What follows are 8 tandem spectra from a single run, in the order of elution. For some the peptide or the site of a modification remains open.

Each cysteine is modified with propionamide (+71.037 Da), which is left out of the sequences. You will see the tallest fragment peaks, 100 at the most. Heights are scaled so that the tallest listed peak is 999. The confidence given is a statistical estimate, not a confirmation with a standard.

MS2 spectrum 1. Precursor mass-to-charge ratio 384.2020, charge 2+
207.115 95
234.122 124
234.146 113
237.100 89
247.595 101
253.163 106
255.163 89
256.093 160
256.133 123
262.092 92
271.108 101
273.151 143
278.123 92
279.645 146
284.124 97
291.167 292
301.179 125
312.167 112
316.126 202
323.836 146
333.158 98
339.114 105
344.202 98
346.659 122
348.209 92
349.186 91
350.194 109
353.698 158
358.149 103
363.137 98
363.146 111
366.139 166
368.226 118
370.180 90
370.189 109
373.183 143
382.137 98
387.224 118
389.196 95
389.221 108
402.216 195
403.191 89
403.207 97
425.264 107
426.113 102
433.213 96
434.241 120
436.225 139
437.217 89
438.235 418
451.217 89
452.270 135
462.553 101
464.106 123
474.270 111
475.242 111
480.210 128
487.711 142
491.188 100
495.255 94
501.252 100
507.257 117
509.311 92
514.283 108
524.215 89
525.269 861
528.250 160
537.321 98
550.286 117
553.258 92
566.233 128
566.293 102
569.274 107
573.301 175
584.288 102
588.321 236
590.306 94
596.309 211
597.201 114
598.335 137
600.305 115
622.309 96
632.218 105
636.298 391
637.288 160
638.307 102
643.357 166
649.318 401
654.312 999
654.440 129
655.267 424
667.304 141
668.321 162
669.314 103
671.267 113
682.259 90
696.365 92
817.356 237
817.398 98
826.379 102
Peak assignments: y2 +SK (234.15); y3 +G (291.17); y4 +F (438.24); y5 +S (525.27); y6 +E (654.31); y5-H2O (507.26); y6-H2O (636.30); y6-NH3 (637.29)
Best match: IESFGSK
Certainty: probable
Modifications: none
Share of listed intensity explained: 23%

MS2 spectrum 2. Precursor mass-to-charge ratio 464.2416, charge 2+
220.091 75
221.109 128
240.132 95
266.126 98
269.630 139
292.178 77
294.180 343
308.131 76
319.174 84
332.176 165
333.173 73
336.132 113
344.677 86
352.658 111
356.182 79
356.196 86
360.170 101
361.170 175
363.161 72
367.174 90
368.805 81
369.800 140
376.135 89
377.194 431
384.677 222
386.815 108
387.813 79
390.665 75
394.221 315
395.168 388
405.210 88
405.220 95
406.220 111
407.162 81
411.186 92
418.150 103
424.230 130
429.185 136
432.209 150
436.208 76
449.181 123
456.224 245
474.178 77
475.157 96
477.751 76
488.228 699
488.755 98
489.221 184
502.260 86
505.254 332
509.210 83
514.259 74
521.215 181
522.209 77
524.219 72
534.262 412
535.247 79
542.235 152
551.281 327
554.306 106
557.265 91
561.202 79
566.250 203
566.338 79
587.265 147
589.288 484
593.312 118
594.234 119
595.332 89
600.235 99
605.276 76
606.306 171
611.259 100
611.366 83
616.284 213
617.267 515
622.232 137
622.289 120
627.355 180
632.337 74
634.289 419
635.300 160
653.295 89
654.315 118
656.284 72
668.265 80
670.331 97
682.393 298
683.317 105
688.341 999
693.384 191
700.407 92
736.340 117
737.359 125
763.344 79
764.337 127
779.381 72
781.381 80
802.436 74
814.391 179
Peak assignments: none made
Best match: no reliable match

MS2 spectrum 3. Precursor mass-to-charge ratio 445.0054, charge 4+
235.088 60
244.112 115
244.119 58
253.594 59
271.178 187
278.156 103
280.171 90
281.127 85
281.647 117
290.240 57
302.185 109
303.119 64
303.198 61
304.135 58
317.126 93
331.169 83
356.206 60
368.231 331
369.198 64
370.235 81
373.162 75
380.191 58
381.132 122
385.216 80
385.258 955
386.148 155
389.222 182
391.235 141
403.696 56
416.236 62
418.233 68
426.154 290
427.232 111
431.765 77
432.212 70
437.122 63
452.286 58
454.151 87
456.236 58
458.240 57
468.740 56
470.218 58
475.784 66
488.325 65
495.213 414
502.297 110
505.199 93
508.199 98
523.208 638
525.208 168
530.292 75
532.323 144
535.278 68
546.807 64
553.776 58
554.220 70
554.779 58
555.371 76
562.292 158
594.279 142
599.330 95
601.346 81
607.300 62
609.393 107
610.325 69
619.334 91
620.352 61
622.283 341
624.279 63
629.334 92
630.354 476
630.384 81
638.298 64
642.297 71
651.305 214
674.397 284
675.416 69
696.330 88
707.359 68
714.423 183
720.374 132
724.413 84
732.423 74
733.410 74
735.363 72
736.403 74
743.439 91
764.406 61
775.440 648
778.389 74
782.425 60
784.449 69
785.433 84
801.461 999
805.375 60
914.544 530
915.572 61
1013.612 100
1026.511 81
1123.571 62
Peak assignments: none made
Best match: not identified

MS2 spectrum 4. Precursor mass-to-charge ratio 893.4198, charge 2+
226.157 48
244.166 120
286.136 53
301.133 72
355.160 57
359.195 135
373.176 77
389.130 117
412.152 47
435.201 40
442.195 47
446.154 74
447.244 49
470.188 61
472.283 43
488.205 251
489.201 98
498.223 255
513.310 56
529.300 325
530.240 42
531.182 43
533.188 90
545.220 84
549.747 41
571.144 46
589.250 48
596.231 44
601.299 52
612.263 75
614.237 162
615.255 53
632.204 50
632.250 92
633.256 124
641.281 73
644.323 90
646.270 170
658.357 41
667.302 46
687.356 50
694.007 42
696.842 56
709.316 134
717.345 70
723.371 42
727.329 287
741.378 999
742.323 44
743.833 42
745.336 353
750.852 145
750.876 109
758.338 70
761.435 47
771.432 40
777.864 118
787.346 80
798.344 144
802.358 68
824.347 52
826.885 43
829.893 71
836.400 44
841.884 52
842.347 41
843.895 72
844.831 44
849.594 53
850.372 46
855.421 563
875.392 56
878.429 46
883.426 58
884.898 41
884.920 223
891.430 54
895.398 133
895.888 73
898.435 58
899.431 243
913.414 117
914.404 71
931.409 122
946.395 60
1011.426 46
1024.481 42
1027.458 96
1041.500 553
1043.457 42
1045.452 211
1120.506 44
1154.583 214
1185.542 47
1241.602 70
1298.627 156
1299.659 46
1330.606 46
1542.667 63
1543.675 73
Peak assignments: none made
Best match: no confident match

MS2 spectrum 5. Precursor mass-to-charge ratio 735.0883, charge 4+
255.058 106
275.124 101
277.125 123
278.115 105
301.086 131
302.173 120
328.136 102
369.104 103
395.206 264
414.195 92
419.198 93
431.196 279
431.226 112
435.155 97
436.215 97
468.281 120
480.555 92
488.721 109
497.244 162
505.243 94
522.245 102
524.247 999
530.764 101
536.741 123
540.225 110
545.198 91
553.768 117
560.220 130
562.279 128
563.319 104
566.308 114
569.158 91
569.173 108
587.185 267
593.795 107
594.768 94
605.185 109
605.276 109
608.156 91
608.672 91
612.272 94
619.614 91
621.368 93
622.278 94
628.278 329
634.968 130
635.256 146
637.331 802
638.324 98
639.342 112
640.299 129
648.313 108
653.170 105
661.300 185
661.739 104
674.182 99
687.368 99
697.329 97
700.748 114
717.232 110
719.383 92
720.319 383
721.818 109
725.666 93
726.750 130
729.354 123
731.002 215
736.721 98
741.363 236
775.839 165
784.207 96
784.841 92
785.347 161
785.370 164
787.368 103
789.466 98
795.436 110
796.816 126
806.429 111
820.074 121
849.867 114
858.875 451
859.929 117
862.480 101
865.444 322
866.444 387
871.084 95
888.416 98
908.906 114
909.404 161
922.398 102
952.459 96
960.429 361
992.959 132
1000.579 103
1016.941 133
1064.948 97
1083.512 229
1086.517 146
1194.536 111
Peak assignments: none made
Best match: none found

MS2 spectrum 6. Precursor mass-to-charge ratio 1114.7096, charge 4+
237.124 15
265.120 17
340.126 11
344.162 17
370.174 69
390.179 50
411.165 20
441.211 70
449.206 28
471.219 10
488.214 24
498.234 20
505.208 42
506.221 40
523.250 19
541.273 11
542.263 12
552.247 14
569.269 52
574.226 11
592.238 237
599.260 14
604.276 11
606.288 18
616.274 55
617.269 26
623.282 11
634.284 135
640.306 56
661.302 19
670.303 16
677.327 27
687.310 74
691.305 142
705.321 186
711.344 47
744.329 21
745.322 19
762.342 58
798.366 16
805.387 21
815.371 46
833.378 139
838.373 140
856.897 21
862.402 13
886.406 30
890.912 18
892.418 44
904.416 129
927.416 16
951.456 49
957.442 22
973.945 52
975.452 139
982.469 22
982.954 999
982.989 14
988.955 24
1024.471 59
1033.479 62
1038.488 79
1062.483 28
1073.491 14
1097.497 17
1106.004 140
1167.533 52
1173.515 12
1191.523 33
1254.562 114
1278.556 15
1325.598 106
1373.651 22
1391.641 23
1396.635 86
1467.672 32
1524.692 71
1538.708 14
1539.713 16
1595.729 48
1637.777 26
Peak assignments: none made
Best match: unidentified
Several fragments fit a peptide of similar m/z: YTPSGQAGAAASESLFVSNHAY/2 at m/z 1114.51, with b2 (265.12); y3 (390.18); b4 (449.21); b5 (506.22); b6 (634.28); b7 (705.32); b8 (762.34); b9 (833.38); b10 (904.42); b11 (975.45); b12 (1062.48); b13 (1191.52); b14 (1278.56); b15 (1391.64); b16 (1538.71); b17 (1637.78)

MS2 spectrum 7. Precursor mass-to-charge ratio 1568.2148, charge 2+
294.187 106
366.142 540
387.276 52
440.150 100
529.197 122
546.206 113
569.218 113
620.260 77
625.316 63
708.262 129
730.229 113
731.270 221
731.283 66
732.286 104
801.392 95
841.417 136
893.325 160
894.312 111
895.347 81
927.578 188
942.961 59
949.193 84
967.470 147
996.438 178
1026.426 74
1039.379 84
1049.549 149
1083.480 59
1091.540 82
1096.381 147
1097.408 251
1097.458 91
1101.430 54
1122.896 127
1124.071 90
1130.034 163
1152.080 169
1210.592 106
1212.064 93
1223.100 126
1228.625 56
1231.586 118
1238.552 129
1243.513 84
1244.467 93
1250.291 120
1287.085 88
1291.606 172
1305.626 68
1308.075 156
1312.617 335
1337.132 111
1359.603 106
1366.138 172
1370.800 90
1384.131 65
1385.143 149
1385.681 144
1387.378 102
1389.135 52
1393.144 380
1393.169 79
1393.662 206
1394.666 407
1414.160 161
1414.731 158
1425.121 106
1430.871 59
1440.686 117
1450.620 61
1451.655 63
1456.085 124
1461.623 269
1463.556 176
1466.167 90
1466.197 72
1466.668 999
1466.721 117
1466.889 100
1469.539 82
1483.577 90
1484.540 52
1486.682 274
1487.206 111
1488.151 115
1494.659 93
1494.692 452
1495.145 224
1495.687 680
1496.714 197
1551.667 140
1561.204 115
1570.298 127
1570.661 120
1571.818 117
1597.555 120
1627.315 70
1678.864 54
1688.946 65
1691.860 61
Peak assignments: none made
Best match: unassigned

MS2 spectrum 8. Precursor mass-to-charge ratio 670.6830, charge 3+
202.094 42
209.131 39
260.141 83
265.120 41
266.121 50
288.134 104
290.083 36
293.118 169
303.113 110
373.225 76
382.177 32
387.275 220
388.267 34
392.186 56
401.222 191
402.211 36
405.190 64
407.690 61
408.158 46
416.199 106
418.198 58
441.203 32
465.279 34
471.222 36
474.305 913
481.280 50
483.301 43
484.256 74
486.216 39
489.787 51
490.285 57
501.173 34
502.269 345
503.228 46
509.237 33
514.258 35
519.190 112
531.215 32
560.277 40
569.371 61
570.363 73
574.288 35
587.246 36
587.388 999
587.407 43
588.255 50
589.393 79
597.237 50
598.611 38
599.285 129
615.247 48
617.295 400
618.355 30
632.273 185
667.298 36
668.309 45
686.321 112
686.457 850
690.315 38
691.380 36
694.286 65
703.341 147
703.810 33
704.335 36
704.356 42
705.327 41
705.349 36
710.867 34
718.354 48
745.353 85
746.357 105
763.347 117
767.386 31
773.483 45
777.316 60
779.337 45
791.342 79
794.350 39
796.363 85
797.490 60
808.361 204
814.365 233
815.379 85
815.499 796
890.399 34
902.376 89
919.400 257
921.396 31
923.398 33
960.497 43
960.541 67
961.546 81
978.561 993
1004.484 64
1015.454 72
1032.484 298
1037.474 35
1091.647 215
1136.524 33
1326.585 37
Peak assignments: none made
Best match: not identified

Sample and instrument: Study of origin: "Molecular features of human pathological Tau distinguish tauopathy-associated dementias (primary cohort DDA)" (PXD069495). Sampled organism(s): Homo sapiens. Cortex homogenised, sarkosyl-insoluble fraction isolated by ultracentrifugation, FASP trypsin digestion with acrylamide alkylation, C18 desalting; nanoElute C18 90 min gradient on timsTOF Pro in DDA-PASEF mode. Sample conditions: material: cerebral cortex; clinical group: chronic traumatic encephalopathy; extract: sarkosyl-insoluble fraction. The protease used was trypsin. The instrument in this experiment was timsTOF Pro.